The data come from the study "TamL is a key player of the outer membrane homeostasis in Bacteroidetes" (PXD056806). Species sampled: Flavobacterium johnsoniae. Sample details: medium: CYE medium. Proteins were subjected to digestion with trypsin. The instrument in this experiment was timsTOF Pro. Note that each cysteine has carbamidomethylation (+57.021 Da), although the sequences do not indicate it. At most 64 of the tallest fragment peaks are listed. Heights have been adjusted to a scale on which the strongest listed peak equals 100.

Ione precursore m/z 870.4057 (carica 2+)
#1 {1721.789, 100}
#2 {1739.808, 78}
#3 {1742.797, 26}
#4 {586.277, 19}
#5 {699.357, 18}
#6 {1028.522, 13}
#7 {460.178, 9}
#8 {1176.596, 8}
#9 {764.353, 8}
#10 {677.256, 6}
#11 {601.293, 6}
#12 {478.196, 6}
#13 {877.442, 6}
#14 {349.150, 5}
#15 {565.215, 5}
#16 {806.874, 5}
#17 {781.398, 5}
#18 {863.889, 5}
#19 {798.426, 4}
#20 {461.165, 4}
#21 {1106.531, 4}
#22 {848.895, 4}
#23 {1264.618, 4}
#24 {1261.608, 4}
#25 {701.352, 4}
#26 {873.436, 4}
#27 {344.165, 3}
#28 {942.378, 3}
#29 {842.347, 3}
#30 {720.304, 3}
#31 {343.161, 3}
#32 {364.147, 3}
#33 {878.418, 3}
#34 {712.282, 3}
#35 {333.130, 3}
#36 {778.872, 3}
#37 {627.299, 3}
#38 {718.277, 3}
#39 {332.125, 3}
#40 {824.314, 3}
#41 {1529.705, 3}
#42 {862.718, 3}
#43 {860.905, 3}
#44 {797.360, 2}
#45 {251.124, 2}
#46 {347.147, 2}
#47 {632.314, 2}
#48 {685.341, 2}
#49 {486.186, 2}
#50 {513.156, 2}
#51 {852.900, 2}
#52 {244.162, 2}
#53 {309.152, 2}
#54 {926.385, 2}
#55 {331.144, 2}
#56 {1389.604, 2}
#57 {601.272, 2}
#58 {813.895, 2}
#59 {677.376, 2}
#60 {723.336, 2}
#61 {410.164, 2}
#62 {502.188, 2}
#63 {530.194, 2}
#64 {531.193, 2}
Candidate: QGYESFETVLHNGMK, high
Mods: none | Monoisotopic mass: 1738.7985 Da | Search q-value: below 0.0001 | Taxon: Flavobacterium johnsoniae
Ion assignments:
331.144 b3-H2O
332.125 b3-NH3
349.150 b3
364.147 int ESF
460.178 b4-H2O
461.165 b4-NH3
478.196 b4
565.215 b5
586.277 y5
699.357 y6
712.282 b6
781.398 y7-NH3
797.360 b14 2+
798.426 y7
824.314 b7-NH3
942.378 b8
1028.522 y9
1739.808 parent